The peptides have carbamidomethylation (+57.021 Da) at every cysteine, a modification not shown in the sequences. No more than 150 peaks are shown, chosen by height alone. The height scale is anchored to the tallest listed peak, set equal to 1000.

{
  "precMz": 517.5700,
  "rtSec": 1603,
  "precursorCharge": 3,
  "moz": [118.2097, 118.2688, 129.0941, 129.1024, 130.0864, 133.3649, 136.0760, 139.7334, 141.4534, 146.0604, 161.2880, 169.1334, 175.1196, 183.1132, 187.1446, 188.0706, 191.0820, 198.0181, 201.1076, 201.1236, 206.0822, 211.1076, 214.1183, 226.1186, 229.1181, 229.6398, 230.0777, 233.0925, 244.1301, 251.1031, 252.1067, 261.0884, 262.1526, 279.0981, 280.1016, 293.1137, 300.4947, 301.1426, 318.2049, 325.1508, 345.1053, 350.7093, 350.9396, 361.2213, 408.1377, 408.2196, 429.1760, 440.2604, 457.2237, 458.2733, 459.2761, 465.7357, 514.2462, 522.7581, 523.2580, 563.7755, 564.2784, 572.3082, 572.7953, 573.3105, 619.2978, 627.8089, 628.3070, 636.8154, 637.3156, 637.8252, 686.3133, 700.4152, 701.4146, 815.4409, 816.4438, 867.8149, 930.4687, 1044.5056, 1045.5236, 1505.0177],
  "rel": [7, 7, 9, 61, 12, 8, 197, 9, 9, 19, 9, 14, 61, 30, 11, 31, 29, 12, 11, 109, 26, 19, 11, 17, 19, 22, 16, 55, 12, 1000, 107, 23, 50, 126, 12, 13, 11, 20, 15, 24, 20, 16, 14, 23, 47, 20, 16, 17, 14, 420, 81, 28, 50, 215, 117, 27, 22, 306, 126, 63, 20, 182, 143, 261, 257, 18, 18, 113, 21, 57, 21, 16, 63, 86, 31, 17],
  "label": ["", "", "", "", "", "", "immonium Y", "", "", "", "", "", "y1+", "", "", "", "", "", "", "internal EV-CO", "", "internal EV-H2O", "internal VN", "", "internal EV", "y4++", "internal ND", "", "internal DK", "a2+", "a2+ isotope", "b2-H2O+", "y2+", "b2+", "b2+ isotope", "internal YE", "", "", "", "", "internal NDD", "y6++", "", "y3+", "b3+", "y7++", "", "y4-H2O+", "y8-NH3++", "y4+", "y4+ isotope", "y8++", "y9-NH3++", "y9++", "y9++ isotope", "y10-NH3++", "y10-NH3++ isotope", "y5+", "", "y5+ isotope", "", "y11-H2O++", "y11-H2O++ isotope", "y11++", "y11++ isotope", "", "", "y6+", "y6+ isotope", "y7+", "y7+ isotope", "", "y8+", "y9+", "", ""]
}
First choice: DYEVNDDKNPVSR - very likely
PTMs: none | Calculated monoisotopic mass: 1549.7009 Da | Explained intensity: 86% | Bonds covered: 11 of 12 | Source protein: SWI/SNF complex subunit SMARCC2 (SMARCC2, Q8TAQ2) | Protein positions: 256-268 | Taxon: Homo sapiens | Residues whose order the peaks leave open: D1-Y2

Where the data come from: Source species: Homo sapiens. Tandem mass spectra were obtained by HCD.